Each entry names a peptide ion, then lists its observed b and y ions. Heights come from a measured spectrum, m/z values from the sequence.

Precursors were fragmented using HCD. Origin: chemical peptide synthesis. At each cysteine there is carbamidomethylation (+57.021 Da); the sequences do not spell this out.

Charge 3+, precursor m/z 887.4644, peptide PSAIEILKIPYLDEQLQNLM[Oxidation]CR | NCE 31
175.119 <15> = y1
185.092 <32> = b2
256.129 <87> = b3
298.138 <3> = y4^2+
335.150 <30> = y2
369.213 <40> = b4
419.189 <9> = y6^2+
475.731 <5> = y7^2+
482.185 <44> = y3
483.305 <6> = b9^2+
498.256 <64> = b5
531.832 <6> = b10^2+
539.760 <4> = y8^2+
595.269 <31> = y4
611.340 <76> = b6
613.363 <6> = b11^2+
669.905 <4> = b12^2+
709.312 <76> = y5
718.337 <4> = y11^2+
724.424 <45> = b7
727.419 <12> = b13^2+
791.940 <10> = b14^2+
837.371 <100> = y6
848.395 <40> = y13^2+
852.519 <33> = b8
855.969 <22> = b15^2+
904.937 <8> = y14^2+
912.511 <6> = b16^2+
950.455 <64> = y7
965.603 <82> = b9
968.985 <8> = y15^2+
976.541 <3> = b17^2+
1025.527 <11> = y16^2+
1078.513 <25> = y8
1082.069 <5> = y17^2+
1146.590 <11> = y18^2+
1203.132 <4> = y19^2+
1207.556 <20> = y9
1225.719 <10> = b11
1238.651 <8> = y20^2+
1282.167 <7> = y21^2+
1322.583 <26> = y10
1338.803 <9> = b12
1435.667 <10> = y11
1453.830 <4> = b13
1582.873 <8> = b14
1598.730 <5> = y12
1695.783 <42> = y13
1710.931 <5> = b15
1808.867 <6> = y14

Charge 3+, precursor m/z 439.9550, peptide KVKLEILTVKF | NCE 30
166.086 <85> = y1
197.128 <8> = y3^2+
228.171 <45> = b2
247.652 <8> = y4^2+
294.181 <100> = y2
299.700 <8> = b5^2+
304.194 <18> = y5^2+
356.242 <25> = b6^2+
360.736 <3> = y6^2+
393.250 <28> = y3
412.784 <10> = b7^2+
463.308 <8> = b8^2+
469.350 <5> = b4
494.297 <88> = y4
512.842 <3> = b9^2+
545.847 <8> = y9^2+
576.889 <3> = b10^2+
595.381 <12> = y10^2+
598.392 <25> = b5
607.381 <50> = y5
711.476 <33> = b6
720.465 <8> = y6
824.560 <5> = b7
925.608 <10> = b8
962.592 <3> = y8
1024.677 <8> = b9

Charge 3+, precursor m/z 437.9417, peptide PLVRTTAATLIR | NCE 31
175.119 <24> = y1
211.144 <7> = b2
233.660 <1> = b4^2+
288.203 <9> = y2
334.708 <6> = b6^2+
370.227 <5> = b7^2+
401.287 <11> = y3
405.745 <2> = b8^2+
501.806 <5> = y9^2+
502.335 <17> = y4
551.341 <70> = y10^2+
573.372 <13> = y5
607.883 <100> = y11^2+
644.409 <6> = y6
668.409 <3> = b6
739.446 <6> = b7
745.457 <2> = y7
810.483 <3> = b8
846.504 <3> = y8
911.531 <2> = b9

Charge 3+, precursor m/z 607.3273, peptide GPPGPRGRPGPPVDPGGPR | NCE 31
155.081 <3> = b2
175.119 <3> = y1
272.172 <3> = y2
465.257 <2> = b10^2+
483.267 <51> = y5
598.294 <5> = y6
601.325 <5> = y12^2+
669.357 <100> = b14^2+
774.905 <5> = b17^2+
794.416 <2> = y8
823.432 <1> = b18^2+
929.506 <1> = b10

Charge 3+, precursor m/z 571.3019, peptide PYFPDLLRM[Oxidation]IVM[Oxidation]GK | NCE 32
147.113 <6> = y1
204.134 <21> = y2
261.123 <100> = b2
351.170 <19> = y3
408.192 <19> = b3
450.238 <6> = y4
501.774 <2> = b8^2+
546.817 <15> = y9^2+
563.322 <1> = y5
575.292 <2> = b9^2+
604.331 <4> = y10^2+
620.271 <2> = b5
631.834 <2> = b10^2+
652.857 <94> = y11^2+
710.358 <1> = y6
726.391 <71> = y12^2+
807.923 <29> = y13^2+
1002.541 <2> = b8
1304.707 <4> = y11

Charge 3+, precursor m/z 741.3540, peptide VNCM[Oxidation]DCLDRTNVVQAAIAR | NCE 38
175.119 <50> = y1
214.119 <28> = b2
246.156 <15> = y2
359.240 <11> = y3
374.149 <5> = b3
430.277 <23> = y4
501.314 <51> = y5
599.854 <63> = y11^2+
629.373 <100> = y6
641.255 <3> = b10^2+
657.368 <22> = y12^2+
698.276 <3> = b11^2+
713.910 <23> = y13^2+
728.441 <74> = y7
793.925 <98> = y14^2+
827.510 <20> = y8
851.439 <53> = y15^2+
924.956 <5> = y16^2+
941.553 <15> = y9
1004.972 <5> = y17^2+
1042.600 <20> = y10

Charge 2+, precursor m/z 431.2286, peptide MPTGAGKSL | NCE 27
132.102 <4> = y1
219.134 <8> = y2
229.101 <8> = b2
317.182 <5> = y7^2+
330.148 <7> = b3
347.229 <2> = y3
365.708 <100> = y8^2+
387.170 <1> = b4
404.250 <6> = y4
458.207 <2> = b5
475.287 <5> = y5
532.309 <19> = y6
633.357 <26> = y7
643.323 <7> = b7
730.409 <28> = y8

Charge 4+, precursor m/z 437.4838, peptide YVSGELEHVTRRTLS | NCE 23
263.139 <8> = b2
404.567 <1> = y10^3+
447.581 <2> = y11^3+
466.588 <7> = y12^3+
485.283 <4> = y8^2+
495.599 <100> = y13^3+
528.622 <9> = y14^3+
549.804 <5> = y9^2+
606.346 <8> = y10^2+
670.868 <5> = y11^2+
699.378 <7> = y12^2+
742.894 <5> = y13^2+